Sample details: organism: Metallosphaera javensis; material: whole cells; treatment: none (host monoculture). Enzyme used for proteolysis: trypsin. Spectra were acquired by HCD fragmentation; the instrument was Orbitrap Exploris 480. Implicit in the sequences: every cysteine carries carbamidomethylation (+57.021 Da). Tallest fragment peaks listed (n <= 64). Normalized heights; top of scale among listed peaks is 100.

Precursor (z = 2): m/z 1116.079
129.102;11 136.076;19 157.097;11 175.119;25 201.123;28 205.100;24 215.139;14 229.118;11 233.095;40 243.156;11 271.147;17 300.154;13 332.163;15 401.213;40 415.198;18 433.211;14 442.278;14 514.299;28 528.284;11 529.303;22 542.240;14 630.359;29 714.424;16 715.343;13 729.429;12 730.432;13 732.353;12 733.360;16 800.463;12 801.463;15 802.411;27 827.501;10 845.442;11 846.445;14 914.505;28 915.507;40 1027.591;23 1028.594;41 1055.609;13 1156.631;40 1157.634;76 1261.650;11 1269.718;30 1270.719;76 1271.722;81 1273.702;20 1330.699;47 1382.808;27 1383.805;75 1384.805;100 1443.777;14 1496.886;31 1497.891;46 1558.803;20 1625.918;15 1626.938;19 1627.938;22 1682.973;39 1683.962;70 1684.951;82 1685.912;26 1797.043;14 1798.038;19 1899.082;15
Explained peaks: 175.119 is y1; 401.213 is y3; 514.299 is y4; 714.424 is y6; 827.501 is y7; 1055.609 is y9; 1273.702 is y10; 1330.699 is y11; 1443.777 is y12; 1558.803 is y13; 229.118 is b2; 542.240 is b5-H2O; 201.123 is a2
Candidate: DIETTLDIGW[+31.9898]EVLSILPER
Chance of being right: 90%
PTMs: dioxidation on W10
Elemental formula: C99H159N23O35
Monoisotopic mass: 2230.1369 Da
Cleavages seen: 11 of 18
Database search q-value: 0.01
Stretches of unproven order: D1-I2, E3-L6, E11-V12, S14-I15, P17-E18